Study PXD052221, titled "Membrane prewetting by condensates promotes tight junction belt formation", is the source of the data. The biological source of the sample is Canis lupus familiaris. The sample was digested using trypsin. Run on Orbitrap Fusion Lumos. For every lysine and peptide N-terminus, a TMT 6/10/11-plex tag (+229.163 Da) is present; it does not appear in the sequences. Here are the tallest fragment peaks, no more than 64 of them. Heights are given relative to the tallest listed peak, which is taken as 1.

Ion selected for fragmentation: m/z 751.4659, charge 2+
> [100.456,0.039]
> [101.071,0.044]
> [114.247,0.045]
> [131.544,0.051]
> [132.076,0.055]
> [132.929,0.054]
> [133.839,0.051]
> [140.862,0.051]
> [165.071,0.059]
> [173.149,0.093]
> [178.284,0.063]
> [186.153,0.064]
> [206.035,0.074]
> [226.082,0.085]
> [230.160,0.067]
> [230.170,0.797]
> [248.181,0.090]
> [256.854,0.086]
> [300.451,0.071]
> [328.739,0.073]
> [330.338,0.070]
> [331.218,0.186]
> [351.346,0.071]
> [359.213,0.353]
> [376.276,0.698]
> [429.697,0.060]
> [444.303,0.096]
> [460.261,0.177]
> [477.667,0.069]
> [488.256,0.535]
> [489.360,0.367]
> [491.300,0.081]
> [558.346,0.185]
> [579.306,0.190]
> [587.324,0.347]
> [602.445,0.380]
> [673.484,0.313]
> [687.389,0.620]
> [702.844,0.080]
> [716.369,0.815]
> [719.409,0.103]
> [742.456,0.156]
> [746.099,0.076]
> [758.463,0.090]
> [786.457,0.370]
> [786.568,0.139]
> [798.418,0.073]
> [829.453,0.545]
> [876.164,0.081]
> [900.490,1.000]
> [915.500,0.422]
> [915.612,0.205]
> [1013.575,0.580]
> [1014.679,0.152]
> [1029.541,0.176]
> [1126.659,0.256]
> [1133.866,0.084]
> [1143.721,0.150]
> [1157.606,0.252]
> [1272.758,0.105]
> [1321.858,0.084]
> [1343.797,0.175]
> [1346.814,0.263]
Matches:
* EEVELALIK (99%)
Modified residues: only the fixed ones
Share of listed intensity explained: 62%
Bond coverage: 8 of 8
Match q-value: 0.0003
Neutral mass: 1500.917 Da
Peak identities: b6 at 900.490; b4 at 716.369; tag ion at 230.170; y1 at 376.276; b7 at 1013.575; b5 at 829.453; b2 at 488.256; y3 at 602.445; y2 at 489.360; b1 at 359.213; b3 at 587.324; y4 at 673.484; b8 at 1126.659; y6 at 915.612; a1 at 331.218; a2 at 460.261; prec-18^2 at 742.456; y7 at 1014.679; y8 at 1143.721; y5 at 786.568